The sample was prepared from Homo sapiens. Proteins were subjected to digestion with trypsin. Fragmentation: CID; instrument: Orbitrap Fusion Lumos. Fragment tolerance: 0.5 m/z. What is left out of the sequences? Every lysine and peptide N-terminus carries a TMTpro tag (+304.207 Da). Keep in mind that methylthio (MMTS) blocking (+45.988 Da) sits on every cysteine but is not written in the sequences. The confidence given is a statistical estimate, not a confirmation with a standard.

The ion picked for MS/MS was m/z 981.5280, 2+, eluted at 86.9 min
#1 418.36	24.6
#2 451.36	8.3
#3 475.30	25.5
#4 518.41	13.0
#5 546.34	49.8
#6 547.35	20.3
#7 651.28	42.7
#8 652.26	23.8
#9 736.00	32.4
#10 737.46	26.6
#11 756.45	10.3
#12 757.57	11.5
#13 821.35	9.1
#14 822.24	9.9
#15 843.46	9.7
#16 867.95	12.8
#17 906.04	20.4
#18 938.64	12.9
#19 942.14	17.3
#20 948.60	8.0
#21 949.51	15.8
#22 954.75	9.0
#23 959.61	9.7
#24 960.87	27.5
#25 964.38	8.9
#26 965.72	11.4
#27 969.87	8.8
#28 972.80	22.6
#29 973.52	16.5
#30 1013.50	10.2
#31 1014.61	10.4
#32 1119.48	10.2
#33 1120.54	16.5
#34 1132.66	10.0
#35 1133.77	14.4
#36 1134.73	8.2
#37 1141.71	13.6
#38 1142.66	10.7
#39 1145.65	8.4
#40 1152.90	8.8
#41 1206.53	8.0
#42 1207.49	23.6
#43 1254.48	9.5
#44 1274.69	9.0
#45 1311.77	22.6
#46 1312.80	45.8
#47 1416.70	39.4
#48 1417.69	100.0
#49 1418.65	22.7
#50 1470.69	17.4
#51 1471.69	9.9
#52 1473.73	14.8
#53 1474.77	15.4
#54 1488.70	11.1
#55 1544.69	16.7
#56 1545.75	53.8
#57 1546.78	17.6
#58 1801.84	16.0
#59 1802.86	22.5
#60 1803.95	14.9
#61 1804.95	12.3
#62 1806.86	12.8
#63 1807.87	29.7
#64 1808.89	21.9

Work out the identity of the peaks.
651.28,y5
821.35,y7
949.51,y8
1119.48,y10
1206.53,y11
1416.70,y13
1544.69,y15
418.36,b1
475.30,b2
546.34,b3
756.45,b5
843.46,b6
1013.50,b8
1141.71,b9
1311.77,b11
1470.69,y14-NH3
518.41,a3
972.80,parent-H2O++
547.35,b3 iso1
652.26,y5 iso1
1142.66,b9 iso1
1471.69,y14-NH3 iso1

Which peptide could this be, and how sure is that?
{"LGAPLSGLQGLPECTR": "99%"}

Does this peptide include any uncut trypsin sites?
Count: 0.